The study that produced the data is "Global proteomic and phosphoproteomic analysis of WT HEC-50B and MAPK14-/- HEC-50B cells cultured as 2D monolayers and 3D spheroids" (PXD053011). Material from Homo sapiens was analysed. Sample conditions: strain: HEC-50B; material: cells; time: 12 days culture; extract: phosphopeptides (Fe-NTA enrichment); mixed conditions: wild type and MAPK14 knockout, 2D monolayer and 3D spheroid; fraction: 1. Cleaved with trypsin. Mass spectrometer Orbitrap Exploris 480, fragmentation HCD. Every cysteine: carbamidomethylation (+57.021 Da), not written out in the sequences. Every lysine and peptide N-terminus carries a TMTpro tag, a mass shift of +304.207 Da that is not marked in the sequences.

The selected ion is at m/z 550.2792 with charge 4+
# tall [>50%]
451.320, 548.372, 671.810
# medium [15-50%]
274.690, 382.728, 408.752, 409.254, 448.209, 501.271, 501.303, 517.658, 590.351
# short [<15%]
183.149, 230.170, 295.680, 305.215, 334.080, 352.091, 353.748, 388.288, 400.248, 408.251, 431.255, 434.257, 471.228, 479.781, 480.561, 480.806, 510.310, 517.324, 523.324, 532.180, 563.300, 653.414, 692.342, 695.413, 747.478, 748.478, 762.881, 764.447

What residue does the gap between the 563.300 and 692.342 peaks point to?
Gap of 129.042 observed, consistent with residue mass 129.043 for glutamate (E).

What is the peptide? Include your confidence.
1) EEECAHRGS[Phospho]PLPK	99%

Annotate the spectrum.
548.372 is y(2), 671.810 is b(9)-H3PO4^2, 451.320 is y(1), 274.690 is y(2)^2, 563.300 is b(2), 305.215 is whole tag, 692.342 is b(3), 434.257 is b(1)

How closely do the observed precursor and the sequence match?
Using the theoretical m/z of 550.2785, one obtains an error of +1.3 ppm.

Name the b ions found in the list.
b1, b2 and b3.

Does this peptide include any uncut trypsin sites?
It contains 1, located after R7.

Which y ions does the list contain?
y1 and y2.